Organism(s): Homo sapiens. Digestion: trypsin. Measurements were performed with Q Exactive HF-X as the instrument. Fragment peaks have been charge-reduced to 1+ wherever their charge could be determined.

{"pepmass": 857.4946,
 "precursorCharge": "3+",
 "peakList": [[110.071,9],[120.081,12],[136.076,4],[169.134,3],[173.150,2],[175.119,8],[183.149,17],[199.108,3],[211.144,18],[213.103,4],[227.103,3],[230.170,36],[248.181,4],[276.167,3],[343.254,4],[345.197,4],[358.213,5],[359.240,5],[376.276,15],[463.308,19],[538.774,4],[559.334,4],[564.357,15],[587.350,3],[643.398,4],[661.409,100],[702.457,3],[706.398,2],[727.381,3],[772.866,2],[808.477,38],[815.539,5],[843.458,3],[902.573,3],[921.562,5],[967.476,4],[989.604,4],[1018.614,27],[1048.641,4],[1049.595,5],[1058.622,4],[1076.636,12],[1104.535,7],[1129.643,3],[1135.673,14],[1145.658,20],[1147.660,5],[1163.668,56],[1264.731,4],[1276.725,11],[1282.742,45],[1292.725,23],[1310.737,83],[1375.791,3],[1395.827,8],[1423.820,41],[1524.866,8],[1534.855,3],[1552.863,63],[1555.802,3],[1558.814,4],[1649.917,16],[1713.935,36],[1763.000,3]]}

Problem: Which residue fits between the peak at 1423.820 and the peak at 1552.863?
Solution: gap=129.043; residue=glutamate (E); residue mass=129.043

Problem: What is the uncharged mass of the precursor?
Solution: The calculation (m/z − 1.00728) × 3 returns 2569.462 Da.

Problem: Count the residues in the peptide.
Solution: Residues: 17.

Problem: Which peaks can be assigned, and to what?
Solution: y(1) 376.276, y(2) 463.308, y(3) 564.357, y(4) 661.409, y(5) 808.477, y(6) 921.562, y(7) 1018.614, y(8) 1147.660, b(1) 345.197, b(2) 702.457, b(3) 815.539, b(4) 902.573, b(5) 989.604, b(6) 1076.636, b(7) 1163.668, b(8) 1310.737, b(9) 1423.820, b(10) 1552.863, b(11) 1649.917, b(12) 1763.000, y(4)-H2O 643.398, y(8)-H2O 1129.643, b(6)-H2O 1058.622, b(7)-H2O 1145.658, b(8)-H2O 1292.725, b(10)-H2O 1534.855, a(6) 1048.641, a(7) 1135.673, a(8) 1282.742, a(9) 1395.827, a(10) 1524.866, PI-CO internal 183.149, PT internal 199.108, PI internal 211.144, EP internal 227.103, PIF internal 358.213, imm. F 120.081, cleaved tag 230.170

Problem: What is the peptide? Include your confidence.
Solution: (+229.16)-DK(+229.16)ISSSSFIEPIFPTSK(+229.16) (99%)

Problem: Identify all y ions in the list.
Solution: y1, y2, y3, y4, y5, y6, y7 and y8.